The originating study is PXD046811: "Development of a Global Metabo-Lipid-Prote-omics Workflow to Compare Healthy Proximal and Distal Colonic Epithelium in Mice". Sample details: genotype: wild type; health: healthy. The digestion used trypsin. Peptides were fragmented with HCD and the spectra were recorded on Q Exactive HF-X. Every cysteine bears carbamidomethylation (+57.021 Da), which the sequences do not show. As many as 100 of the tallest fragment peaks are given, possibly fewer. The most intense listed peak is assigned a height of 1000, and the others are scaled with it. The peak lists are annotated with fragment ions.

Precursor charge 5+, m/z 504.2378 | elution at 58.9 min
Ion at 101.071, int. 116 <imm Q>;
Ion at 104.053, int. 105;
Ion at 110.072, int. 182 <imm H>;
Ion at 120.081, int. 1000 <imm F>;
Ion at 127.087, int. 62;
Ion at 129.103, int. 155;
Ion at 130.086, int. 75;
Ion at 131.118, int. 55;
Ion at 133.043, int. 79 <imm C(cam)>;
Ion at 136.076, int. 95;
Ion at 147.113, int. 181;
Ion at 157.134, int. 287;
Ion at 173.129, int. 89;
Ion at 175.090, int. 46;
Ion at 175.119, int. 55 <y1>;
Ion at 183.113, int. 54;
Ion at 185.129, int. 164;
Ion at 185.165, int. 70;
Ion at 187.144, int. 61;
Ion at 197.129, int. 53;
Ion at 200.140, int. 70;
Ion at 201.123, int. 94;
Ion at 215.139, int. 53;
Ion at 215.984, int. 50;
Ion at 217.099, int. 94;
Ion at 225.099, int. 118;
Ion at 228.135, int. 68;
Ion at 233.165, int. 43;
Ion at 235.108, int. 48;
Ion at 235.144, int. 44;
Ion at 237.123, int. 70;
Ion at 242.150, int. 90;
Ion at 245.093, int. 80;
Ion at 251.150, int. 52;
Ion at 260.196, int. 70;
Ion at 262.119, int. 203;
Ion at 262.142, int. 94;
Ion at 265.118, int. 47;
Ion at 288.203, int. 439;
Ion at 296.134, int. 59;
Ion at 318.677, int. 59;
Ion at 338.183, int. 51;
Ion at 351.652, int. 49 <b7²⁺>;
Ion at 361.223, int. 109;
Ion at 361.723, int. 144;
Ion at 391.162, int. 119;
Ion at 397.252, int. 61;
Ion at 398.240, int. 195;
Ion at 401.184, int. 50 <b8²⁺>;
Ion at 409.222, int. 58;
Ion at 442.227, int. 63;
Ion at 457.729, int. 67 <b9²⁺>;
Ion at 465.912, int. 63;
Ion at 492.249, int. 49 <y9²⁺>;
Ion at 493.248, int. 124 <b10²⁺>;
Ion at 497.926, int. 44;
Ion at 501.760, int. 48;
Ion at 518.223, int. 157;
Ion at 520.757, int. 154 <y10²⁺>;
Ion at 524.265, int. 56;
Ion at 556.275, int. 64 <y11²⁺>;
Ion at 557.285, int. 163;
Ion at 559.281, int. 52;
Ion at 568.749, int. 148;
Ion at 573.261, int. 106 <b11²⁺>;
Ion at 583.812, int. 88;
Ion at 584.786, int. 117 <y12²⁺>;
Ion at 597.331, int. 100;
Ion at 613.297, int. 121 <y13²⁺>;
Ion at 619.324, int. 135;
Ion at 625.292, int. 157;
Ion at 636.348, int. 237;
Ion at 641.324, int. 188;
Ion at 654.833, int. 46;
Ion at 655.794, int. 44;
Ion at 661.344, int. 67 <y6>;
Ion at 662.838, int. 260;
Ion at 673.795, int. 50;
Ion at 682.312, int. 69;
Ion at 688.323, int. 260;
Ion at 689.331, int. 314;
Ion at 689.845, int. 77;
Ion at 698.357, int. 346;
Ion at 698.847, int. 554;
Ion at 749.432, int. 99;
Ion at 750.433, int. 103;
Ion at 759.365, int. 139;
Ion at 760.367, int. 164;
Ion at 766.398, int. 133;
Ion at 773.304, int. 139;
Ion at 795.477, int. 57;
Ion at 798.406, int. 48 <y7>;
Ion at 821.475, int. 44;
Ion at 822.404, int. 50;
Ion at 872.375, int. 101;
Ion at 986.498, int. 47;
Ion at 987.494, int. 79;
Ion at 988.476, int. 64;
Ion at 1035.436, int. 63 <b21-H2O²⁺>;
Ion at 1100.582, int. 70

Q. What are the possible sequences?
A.
* GHDPSAHVLACFGGAGGQHACAIAR [99%]
Apparently also in the isolation window: LASHLNLAMCHLK, charge 3, m/z 503.27; its peaks: 147.113 = y1, 185.129 = b2, 260.196 = y2, 409.222 = b4, 557.285 = y4, 636.348 = b6, 688.323 = y5, 749.432 = b7, 759.365 = y6, 986.498 = y8